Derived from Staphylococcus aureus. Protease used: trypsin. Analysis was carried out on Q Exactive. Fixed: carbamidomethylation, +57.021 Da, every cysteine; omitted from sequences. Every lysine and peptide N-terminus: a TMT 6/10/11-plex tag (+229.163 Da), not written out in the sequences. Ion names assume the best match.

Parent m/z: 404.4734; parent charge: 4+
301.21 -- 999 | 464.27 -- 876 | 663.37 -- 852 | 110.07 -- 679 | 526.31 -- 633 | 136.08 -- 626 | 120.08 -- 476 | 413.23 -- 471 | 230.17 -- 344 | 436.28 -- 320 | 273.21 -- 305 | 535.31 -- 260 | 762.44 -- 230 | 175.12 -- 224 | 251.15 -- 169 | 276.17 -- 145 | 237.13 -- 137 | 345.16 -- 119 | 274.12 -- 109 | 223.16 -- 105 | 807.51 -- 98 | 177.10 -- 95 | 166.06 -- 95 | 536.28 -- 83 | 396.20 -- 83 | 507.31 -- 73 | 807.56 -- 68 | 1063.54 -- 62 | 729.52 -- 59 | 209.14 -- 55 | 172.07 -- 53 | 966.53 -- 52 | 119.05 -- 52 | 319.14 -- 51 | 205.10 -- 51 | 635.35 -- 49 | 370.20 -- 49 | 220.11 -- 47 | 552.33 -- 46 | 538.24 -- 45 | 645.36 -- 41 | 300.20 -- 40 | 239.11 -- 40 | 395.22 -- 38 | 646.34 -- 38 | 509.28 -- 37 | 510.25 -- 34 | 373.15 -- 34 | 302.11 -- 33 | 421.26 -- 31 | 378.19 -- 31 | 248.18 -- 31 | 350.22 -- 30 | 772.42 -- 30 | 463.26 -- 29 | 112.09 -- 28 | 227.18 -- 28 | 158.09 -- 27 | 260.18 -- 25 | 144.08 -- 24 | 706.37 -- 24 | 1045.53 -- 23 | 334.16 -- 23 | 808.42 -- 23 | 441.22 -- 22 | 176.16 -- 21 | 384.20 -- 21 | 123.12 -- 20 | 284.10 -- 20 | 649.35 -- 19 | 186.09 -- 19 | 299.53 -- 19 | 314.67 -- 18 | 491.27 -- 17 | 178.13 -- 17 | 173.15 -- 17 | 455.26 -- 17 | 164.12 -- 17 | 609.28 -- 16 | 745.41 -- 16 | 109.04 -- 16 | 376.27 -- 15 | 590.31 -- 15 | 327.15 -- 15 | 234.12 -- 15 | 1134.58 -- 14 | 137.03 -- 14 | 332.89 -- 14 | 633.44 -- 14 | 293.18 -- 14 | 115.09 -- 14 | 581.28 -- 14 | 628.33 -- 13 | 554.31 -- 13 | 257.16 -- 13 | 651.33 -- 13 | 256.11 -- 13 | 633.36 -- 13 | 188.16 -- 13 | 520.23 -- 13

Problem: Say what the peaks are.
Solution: y1 (175.12) | y2 (276.17) | y3 (413.23) | y4 (526.31) | y5 (663.37) | y6 (762.44) | y7++ (455.26) | y8 (966.53) | b1 (301.21) | b2 (464.27) | b3 (535.31) | b4 (649.35) | b5 (706.37) | y1-NH3 (158.09) | y3-H2O (395.22) | y3-NH3 (396.20) | y4-NH3 (509.28) | y5-H2O (645.36) | y5-NH3 (646.34) | y6-NH3 (745.41) | y9-NH3 (1063.54) | y10-NH3 (1134.58) | b8-H2O++ (536.28) | a1 (273.21) | a2 (436.28) | a3 (507.31) | internal NG-CO (144.08) | internal NG (172.07) | internal GF-CO (177.10) | internal AN (186.09) | internal GF (205.10) | internal VH-CO (209.14) | internal HL-CO (223.16) | internal VH (237.13) | internal HT (239.11) | internal HL (251.15) | internal NGF (319.14) | internal VHL (350.22) | internal FVH (384.20) | internal GFVH (441.22) | imm H (110.07) | imm R-NH3 (112.09) | imm F (120.08) | imm Y (136.08) | cleaved tag (230.17)

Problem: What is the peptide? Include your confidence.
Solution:
1) AYANGFVHLHTR | high

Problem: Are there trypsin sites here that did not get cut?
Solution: No missed sites.

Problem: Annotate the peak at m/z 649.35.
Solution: m/z 649.35 represents b4, namely the first 4 residues (AYAN), charge 1+.